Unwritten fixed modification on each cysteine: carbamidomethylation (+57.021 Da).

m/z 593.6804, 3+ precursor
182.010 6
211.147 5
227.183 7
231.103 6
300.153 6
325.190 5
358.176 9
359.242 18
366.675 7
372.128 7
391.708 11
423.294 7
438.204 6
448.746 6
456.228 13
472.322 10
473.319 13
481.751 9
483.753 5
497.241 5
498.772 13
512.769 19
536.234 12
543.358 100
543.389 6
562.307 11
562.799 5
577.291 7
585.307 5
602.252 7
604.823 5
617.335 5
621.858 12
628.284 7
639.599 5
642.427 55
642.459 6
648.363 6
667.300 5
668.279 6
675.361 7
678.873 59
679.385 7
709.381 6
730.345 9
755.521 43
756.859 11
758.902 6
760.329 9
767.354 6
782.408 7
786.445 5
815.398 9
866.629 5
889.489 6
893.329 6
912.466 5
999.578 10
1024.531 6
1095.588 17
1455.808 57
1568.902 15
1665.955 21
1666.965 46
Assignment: LPIVNDKDELVAIIAR
P(correct): 99%
Modified residues: none; Elemental formula: C80H139N21O24; Theoretical neutral mass: 1778.0302 Da; Share of listed intensity explained: 52%; Bonds covered: 11 of 15; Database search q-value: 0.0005; Measured neutral mass: 1778.019 Da; Order taken from the database: D6-K7, D8-E9, I14-R16
Fragment assignments:
* 543.358 = y(5)
* 678.873 = y(12) 2+
* 1455.808 = y(13)
* 642.427 = y(6)
* 755.521 = y(7)
* 1665.955 = y(15)
* 512.769 = b(9) 2+
* 359.242 = y(3)
* 1568.902 = y(14)
* 621.858 = y(11) 2+
* 472.322 = y(4)
* 999.578 = y(9)
* 423.294 = b(4)
* 1024.531 = b(9)
* 211.147 = b(2)

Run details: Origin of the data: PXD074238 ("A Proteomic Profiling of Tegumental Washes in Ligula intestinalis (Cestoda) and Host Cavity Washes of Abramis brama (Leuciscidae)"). Washes in PBS with protease inhibitors; SDS lysis, TCEP reduction, chloroacetamide alkylation, S-Trap trypsin digestion; nano-LC on Aurora C18 column, 70-min gradient; timsTOF Pro positive-mode DDA-PASEF. Recorded for this sample: extract: PBS wash with protease inhibitors. Peptides were produced with trypsin as the protease. Tandem mass spectra were obtained on timsTOF Pro.